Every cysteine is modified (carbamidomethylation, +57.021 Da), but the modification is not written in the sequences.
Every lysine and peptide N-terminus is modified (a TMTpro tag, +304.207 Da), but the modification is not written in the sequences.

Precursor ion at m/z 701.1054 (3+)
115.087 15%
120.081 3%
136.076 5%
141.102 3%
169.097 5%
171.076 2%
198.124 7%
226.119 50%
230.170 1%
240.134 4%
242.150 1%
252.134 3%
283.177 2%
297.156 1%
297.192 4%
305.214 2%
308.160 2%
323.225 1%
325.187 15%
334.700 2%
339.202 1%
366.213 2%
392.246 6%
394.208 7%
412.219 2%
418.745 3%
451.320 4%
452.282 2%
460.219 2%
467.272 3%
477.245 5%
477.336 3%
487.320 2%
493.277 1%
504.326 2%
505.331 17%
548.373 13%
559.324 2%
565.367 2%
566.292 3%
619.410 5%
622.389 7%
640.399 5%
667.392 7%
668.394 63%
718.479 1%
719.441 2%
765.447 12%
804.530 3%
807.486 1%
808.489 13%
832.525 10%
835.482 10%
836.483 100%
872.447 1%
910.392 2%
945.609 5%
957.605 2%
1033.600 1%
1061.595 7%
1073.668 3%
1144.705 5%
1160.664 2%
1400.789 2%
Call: FIGPILQAPAAVAPK (highly likely, 90%)
Elemental formula: C88[13C]14H167N19[15N]4O23
Share of listed intensity explained: 14%
Bonds covered: 12 of 14
Identified fragments: 451.32 y1, 548.37 y2, 619.41 y3, 718.48 y4, 957.61 y7, 452.28 b1, 565.37 b2, 622.39 b3, 719.44 b4, 832.53 b5, 945.61 b6, 1073.67 b7, 1144.71 b8, 804.53 a5, 120.08 imm F, 305.21 whole tag

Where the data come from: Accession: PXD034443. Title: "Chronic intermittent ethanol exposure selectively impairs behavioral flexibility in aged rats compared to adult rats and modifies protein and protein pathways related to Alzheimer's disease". Organism of origin: Rattus norvegicus. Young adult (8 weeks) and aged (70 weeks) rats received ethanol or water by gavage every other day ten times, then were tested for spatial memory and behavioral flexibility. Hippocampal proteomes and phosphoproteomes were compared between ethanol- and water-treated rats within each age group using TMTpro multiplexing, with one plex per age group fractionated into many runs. Experimental condition: material: hippocampus; time: aged (70 weeks old at start); tmt mix: ethanol gavage and water gavage rats; fraction: 1. The digest was prepared with trypsin. Note that the instrument was Q Exactive HF.